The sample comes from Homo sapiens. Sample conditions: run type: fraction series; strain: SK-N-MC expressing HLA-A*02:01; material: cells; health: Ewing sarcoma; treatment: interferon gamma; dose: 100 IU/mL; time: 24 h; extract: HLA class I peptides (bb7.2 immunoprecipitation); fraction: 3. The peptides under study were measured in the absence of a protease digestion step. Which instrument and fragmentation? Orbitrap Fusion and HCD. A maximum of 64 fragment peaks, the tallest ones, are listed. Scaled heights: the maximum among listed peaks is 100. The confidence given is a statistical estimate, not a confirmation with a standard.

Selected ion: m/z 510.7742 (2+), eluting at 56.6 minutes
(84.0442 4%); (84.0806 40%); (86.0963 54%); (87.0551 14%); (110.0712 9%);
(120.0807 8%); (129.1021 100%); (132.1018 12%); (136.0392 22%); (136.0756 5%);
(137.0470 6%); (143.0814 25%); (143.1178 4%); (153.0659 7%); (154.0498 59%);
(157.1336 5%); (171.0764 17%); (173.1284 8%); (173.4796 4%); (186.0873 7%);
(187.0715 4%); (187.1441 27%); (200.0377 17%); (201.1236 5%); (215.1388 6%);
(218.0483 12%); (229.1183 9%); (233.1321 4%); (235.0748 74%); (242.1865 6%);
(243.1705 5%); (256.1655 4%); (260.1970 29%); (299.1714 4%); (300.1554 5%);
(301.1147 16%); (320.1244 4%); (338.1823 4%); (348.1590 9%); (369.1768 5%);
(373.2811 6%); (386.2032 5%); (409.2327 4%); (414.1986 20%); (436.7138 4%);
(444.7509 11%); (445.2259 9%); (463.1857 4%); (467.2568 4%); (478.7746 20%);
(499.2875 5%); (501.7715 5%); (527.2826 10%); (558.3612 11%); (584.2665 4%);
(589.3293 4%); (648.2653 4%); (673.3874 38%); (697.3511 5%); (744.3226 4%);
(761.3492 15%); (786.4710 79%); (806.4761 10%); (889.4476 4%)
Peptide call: SM(+15.99)IDANLKL
Chance of being right: 99%
Modified residues: oxidation on M2
Chemical formula: C43H77N11O15S
Calculated monoisotopic mass: 1019.5321 Da
Precursor error: +1.7 ppm
Bond coverage: 7 of 8
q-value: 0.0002
From protein: Conserved oligomeric Golgi complex subunit 4 (COG4, Q9H9E3)
Taxon: Homo sapiens
Measured neutral mass: 1019.534 Da
Order taken from the database: A5-N6
Peak labels: imm K-NH3 84.0806 | imm L/I 86.0963 | imm N 87.0551 | y1 132.1018 | b2-CH4SO 171.0764 | b2 235.0748 | y2-H2O 242.1865 | y2-NH3 243.1705 | y2 260.1970 | internal ANL 299.1714 | internal IDA 300.1554 | internal DAN 301.1147 | b3 348.1590 | y3 373.2811 | internal IDAN 414.1986 | b8-NH3^2+ 436.7138 | b8^2+ 445.2259 | b4 463.1857 | y8^2+ 467.2568 | parent-CH4SO^2+ 478.7746 | parent-H2O^2+ 501.7715 | y5 558.3612 | b6-CH4SO 584.2665 | b6 648.2653 | y6 673.3874 | b7-CH4SO 697.3511 | b7-NH3 744.3226 | b7 761.3492 | y7 786.4710 | b8 889.4476